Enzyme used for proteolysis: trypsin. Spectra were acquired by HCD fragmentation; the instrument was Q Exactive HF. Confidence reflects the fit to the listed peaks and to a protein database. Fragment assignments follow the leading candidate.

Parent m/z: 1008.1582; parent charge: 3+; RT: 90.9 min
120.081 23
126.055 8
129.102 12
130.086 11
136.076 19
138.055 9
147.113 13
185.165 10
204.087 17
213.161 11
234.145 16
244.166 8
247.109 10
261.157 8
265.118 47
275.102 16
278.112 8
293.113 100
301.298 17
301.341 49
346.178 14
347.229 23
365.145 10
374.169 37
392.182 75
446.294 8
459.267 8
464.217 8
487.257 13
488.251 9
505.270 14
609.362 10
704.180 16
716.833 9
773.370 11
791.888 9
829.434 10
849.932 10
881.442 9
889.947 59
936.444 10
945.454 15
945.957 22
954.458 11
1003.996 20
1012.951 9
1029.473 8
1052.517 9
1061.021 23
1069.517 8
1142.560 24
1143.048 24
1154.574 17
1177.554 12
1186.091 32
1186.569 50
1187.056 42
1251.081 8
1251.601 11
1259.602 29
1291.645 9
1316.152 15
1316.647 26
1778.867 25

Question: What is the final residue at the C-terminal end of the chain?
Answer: Lysine, i.e. K.

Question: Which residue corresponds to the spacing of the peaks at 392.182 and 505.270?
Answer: The distance between the peaks is 113.088, which fits the residue mass of leucine or isoleucine (L/I), 113.084.

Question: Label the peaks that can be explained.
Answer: 120.08 [imm F], 129.10 [y1-H2O], 130.09 [y1-NH3], 136.08 [imm Y], 147.11 [y1], 185.17 [VL-CO internal], 213.16 [VL internal], 234.15 [y2], 265.12 [a2], 275.10 [b2-H2O], 278.11 [YN internal], 293.11 [b2], 347.23 [y3], 365.15 [SYN internal], 374.17 [b3-H2O], 392.18 [b3], 446.29 [y4], 464.22 [SYNV internal], 487.26 [b4-H2O], 488.25 [PVYQ internal], 505.27 [b4], 609.36 [y5], 791.89 [y13++], 829.43 [y7], 881.44 [y15-NH3++], 889.95 [y15++], 945.45 [y16-H2O++], 945.96 [y16-NH3++], 954.46 [y16++], 1004.00 [y17++], 1052.52 [y18-NH3++], 1061.02 [y18++], 1142.56 [y19++], 1154.57 [y10], 1177.55 [y20-NH3++], 1186.09 [y20++], 1251.08 [y21-NH3++], 1259.60 [y21++], 1291.65 [y11], 1316.15 [y22++], 1316.65 [y22++ isotope], 1778.87 [y15]

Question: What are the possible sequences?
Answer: EYVLFSYNVEPVYQHSHTGYYVLSK
Conf.: 99%
Close rivals: none